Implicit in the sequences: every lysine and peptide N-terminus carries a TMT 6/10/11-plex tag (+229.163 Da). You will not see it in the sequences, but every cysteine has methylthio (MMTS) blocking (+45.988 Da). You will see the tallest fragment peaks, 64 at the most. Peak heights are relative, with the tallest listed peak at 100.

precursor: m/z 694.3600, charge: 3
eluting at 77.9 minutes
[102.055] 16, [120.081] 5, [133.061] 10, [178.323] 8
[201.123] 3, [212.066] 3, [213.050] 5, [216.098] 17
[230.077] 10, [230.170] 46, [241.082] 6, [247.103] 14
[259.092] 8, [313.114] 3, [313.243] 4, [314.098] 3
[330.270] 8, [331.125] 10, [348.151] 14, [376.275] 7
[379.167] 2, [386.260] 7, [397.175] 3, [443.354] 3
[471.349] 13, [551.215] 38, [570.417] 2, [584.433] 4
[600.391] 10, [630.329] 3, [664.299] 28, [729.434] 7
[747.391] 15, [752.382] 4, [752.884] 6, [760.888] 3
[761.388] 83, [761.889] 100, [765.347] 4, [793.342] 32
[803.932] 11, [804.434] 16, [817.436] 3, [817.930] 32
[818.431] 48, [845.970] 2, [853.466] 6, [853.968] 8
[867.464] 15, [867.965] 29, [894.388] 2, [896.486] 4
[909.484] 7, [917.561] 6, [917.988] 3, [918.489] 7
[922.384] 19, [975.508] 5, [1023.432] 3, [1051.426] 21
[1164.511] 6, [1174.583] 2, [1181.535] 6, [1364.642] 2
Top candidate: CGDLEEELKIVTNN
Estimated probability: 99%
Modified residues: only the fixed ones
Chemical formula: C82[13C]8H151N19[15N]2O30S2
Theoretical neutral mass: 2080.0586 Da
Precursor error: -0.2 ppm
Share of listed intensity explained: 81%
From protein: Tropomyosin beta chain (Tpm2, P58774)
Species: Mus musculus
Neutral mass: 2080.058 Da
Specificity: one end was not made by the enzyme
Residues whose order the peaks leave open: G2-D3
Fragment assignments:
102.055  Imm-E
133.061  y1
201.123  int(VT)
216.098  int(TN)
230.077  y2-NH3
230.170  whole tag
241.082  int(EE-H2O)
247.103  y2
259.092  int(EE)
331.125  y3-NH3
348.151  y3
379.167  b1
443.354  int(LK-CO)
471.349  int(LK)
551.215  b3
570.417  int(KIV)
584.433  int(LKI)
600.391  int(ELK)
664.299  b4
729.434  int(EELK)
752.382  b9-H2O++
752.884  b9-H2O++ isotope
761.388  b9++
761.889  b9++ isotope
765.347  a5
793.342  b5
817.930  b10++
818.431  b10++ isotope
867.464  b11++
867.965  b11++ isotope
894.388  a6
917.561  y6
917.988  b12++
922.384  b6
1023.432  a7
1051.426  b7
1164.511  b8

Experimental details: Origin (species): Mus musculus. Conditions of this sample: strain: C57BL/6J; material: quadriceps muscle; extract: TiO2 phosphopeptide enrichment (acetyl-lysine flow-through); sex: female; mixed groups: young, aged, aged + Corylin, pooled reference. The proteins underwent trypsin digestion. Mass spectrometer used: Orbitrap Fusion Lumos.